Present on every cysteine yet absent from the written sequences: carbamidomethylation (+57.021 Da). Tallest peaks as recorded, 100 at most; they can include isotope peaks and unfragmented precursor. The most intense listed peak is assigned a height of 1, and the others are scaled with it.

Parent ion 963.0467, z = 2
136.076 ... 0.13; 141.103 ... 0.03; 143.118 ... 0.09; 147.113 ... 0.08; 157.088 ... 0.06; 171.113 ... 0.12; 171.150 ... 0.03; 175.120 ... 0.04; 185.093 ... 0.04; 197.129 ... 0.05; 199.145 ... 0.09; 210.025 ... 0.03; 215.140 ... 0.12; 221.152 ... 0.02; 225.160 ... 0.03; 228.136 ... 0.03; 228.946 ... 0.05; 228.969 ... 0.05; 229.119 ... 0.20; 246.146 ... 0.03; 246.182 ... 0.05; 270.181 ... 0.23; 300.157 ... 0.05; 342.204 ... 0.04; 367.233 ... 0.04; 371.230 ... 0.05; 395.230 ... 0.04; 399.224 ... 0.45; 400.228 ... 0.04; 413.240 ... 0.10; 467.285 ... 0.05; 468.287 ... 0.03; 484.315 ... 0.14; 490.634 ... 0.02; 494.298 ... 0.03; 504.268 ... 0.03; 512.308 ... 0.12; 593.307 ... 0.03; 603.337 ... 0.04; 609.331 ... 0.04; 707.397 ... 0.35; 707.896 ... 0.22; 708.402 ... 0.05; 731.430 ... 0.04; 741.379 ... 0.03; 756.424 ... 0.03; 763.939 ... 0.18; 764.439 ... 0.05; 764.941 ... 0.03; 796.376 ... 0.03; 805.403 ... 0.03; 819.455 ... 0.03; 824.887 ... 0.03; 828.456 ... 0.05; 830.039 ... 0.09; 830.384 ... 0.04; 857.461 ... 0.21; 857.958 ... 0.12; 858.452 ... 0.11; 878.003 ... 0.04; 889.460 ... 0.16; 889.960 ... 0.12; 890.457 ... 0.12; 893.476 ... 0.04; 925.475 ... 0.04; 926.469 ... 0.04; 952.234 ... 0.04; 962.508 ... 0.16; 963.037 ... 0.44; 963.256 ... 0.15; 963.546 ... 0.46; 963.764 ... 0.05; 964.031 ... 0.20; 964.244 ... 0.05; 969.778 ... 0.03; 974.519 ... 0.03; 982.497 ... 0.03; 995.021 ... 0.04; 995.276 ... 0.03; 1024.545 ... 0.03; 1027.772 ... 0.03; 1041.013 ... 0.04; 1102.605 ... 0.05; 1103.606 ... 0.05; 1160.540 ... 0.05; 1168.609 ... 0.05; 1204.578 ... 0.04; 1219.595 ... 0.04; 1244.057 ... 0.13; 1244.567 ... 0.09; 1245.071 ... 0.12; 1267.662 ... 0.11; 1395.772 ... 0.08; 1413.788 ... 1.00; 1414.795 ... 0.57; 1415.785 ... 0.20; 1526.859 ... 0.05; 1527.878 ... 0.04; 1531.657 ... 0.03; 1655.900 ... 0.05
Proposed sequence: GIVELPTLEELKVEEVK, probability 99%
Chemical formula: C87H149N19O29
Calculated monoisotopic mass: 1924.0769 Da
Mass error: +1.0 ppm
Intensity explained: 49%
Cleavages seen: 10 of 16
From protein: NADH dehydrogenase [ubiquinone] 1 alpha subcomplex subunit 8 (Ndufa8, Q9DCJ5)
Organism: Mus musculus
Precursor neutral mass: 1924.079 Da
Residues whose order the peaks leave open: G1-I2, P6-L8, E9-L11
Peaks accounted for: a2 at 143.118, y1 at 147.113, b2 at 171.113, TL-H2O internal at 197.129, TL internal at 215.140, VE internal at 229.119, y2 at 246.182, b3 at 270.181, IVE internal at 342.204, a4 at 371.230, b4 at 399.224, b4+i at 400.228, a5 at 484.315, b5-H2O at 494.298, y4 at 504.268, b5 at 512.308, y5 at 603.337, y12(2+) at 707.397, y12(2+)+i at 707.896, y12(2+)+2i at 708.402, y6 at 731.430, y13(2+) at 763.939, y13(2+)+i at 764.439, y13(2+)+2i at 764.941, y14-H2O(2+) at 819.455, y14(2+) at 828.456, y9 at 1102.605, y9+i at 1103.606, y12-H2O at 1395.772, y12 at 1413.788, y12+i at 1414.795, y13 at 1526.859, y14 at 1655.900

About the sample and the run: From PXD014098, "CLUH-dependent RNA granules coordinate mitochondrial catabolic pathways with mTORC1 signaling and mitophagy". The sample was obtained from Mus musculus. Experimental condition: material: primary hepatocytes; genotype: liver-specific Cluh knockout. For digestion, trypsin was used. Acquisition: HCD on Q Exactive.